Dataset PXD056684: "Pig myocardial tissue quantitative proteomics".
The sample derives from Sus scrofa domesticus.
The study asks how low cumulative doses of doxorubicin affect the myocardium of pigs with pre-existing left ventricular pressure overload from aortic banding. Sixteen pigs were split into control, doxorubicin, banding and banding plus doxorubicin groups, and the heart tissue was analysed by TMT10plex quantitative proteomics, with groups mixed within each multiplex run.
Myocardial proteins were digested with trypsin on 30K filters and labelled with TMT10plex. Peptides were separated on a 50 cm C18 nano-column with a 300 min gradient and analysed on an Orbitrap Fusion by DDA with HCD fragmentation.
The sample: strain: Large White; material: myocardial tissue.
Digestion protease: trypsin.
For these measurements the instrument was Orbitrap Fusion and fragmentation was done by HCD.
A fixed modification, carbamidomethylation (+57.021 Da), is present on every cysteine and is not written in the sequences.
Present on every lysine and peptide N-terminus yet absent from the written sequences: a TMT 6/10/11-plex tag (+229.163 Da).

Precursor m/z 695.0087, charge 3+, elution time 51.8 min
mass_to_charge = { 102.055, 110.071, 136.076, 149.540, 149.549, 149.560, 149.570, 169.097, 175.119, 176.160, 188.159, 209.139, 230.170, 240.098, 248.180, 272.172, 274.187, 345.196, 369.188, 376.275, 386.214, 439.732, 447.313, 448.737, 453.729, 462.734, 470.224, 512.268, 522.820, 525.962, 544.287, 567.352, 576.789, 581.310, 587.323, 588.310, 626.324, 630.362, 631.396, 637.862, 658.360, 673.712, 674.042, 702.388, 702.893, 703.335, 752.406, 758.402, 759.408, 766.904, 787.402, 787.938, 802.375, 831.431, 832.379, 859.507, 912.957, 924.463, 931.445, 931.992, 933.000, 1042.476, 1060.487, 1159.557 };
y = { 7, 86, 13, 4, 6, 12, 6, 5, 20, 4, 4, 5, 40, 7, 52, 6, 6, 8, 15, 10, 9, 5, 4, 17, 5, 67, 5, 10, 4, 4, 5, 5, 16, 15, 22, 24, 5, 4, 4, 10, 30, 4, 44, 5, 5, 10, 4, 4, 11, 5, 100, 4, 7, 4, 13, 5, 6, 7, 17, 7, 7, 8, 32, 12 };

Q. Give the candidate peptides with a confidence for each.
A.
1) DLEAEHVEVEDTTPNR | 99%

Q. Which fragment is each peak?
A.
y1	175.119
y3	386.214
y5	588.310
y6	703.335
y7	832.379
y8	931.445
y9	1060.487
y10	1159.557
b1	345.196
b3	587.323
b4	658.360
b5	787.402
b6	924.463
b6 2+	462.734
b7 2+	512.268
b8 2+	576.789
b9 2+	626.324
y3-NH3	369.188
y9-H2O	1042.476
b6-H2O 2+	453.729
a4	630.362
a5	759.408
imm(E)	102.055
imm(H)	110.071
intact tag	230.170

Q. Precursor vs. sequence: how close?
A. Calculation gives m/z 695.0096, hence an error of -1.2 ppm.

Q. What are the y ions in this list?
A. y1, y3, y5, y6, y7, y8, y9 and y10.